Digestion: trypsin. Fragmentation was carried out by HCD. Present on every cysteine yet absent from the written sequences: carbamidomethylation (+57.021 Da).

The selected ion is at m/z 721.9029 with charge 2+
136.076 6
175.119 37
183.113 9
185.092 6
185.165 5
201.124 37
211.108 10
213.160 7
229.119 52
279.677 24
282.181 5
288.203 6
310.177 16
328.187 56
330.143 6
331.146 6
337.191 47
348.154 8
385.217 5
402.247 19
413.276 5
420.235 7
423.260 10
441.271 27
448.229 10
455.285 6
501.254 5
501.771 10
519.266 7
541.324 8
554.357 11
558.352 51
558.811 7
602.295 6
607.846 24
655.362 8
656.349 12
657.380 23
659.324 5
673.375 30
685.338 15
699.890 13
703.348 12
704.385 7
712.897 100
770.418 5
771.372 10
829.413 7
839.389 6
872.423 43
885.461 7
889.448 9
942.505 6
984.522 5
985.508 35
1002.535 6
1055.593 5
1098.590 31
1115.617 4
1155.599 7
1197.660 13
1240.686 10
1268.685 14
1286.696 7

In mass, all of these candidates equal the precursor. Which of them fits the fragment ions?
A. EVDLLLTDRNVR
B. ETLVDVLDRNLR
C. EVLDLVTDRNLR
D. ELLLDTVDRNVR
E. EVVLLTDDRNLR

Answer: E
b and y ions matched in the spectrum: 6 for A, 10 for B, 12 for C, 4 for D and 18 for E.

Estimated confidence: almost certain, 99%
Peaks accounted for: 175.119 y1; 185.165 int VL-CO; 201.124 a2; 211.108 b2-H2O; 213.160 int VL; 229.119 b2; 288.203 y2; 310.177 b3-H2O; 328.187 b3; 385.217 y3-NH3; 402.247 y3; 413.276 a4; 423.260 b4-H2O; 441.271 b4; 501.771 y8^2; 541.324 y4-NH3; 554.357 b5; 558.352 y4; 607.846 y10^2; 655.362 y5-H2O; 656.349 y5-NH3; 657.380 y11^2; 673.375 y5; 712.897 precursor-H2O^2; 771.372 y6-NH3; 872.423 y7-NH3; 885.461 b8; 889.448 y7; 984.522 y8-H2O; 985.508 y8-NH3; 1002.535 y8; 1098.590 y9-NH3; 1115.617 y9; 1155.599 b10; 1197.660 y10-NH3; 1240.686 a11; 1268.685 b11